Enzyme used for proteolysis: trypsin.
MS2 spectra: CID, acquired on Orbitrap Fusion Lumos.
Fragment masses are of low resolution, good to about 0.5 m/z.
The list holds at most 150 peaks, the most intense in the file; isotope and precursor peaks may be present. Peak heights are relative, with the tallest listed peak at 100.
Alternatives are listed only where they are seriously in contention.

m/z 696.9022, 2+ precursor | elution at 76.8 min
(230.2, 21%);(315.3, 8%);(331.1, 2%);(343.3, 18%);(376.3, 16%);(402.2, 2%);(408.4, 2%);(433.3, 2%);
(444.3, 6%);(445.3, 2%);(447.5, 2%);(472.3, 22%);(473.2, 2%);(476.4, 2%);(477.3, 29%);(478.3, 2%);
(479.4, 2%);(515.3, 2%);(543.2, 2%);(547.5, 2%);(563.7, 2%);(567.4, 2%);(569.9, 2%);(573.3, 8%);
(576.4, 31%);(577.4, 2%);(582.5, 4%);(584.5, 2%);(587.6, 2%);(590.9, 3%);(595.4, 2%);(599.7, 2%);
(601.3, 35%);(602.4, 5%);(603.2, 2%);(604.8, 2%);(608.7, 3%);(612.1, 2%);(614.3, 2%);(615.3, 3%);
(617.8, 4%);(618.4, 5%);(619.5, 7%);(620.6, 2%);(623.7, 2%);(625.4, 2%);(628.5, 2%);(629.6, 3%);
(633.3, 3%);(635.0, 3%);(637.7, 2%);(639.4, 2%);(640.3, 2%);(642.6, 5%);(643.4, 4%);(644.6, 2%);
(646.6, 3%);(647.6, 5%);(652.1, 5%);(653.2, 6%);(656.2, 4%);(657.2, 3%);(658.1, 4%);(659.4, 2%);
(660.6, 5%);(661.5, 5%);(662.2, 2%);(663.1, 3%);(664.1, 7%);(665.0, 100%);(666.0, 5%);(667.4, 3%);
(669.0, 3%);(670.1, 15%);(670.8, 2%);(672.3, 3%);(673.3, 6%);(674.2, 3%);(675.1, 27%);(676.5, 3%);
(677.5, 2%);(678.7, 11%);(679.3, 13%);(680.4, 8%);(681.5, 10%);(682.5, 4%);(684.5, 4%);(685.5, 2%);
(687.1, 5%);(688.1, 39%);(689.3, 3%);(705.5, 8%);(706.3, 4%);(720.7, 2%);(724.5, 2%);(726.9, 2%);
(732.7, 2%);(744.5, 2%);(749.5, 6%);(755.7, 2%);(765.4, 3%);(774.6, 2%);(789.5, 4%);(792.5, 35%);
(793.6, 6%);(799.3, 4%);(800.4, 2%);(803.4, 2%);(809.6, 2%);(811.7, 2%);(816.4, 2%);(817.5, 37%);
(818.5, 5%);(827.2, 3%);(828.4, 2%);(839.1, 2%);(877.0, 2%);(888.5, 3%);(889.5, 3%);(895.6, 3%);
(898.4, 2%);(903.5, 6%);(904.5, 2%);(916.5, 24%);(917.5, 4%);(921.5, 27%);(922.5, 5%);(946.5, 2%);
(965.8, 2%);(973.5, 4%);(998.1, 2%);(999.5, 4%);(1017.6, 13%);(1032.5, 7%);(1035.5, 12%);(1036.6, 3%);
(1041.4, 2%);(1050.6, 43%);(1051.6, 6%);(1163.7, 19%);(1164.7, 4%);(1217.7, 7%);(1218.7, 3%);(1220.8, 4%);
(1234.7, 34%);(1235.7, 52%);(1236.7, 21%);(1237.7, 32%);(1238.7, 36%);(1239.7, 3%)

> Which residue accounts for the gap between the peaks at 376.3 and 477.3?
The gap amounts to 101.0; the matching residue is threonine (T) at residue mass 101.0.

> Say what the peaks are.
| m/z | ion |
|---|---|
| 376.3 | y1+ |
| 477.3 | y2+ |
| 576.4 | y3+ |
| 705.5 | y4+ |
| 792.5 | y5+ |
| 921.5 | y6+ |
| 1050.6 | y7+ |
| 343.3 | b1+ |
| 472.3 | b2+ |
| 601.3 | b3+ |
| 817.5 | b5+ |
| 916.5 | b6+ |
| 1017.6 | b7+ |
| 1032.5 | y7-H2O+ |
| 315.3 | a1+ |
| 444.3 | a2+ |
| 573.3 | a3+ |
| 688.1 | prec-H2O++ |
| 473.2 | b2+ isotope |
| 478.3 | y2+ isotope |
| 577.4 | y3+ isotope |
| 602.4 | b3+ isotope |
| 706.3 | y4+ isotope |
| 793.6 | y5+ isotope |
| 818.5 | b5+ isotope |
| 917.5 | b6+ isotope |
| 922.5 | y6+ isotope |
| 1051.6 | y7+ isotope |

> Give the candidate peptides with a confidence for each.
[TMT6plex]-LEESEVTK[TMT6plex]
Posterior probability: 99%
Other candidates: none found

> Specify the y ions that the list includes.
y1, y2, y3, y4, y5, y6 and y7.

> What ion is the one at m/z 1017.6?
The peak at m/z 1017.6 comes from b7+, that is, the first 7 residues (LEESEVT), charge 1+.

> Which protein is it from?
Protein piccolo (Pclo, Q9QYX7), residues 1130 to 1137.

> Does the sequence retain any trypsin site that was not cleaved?
Missed sites: 0.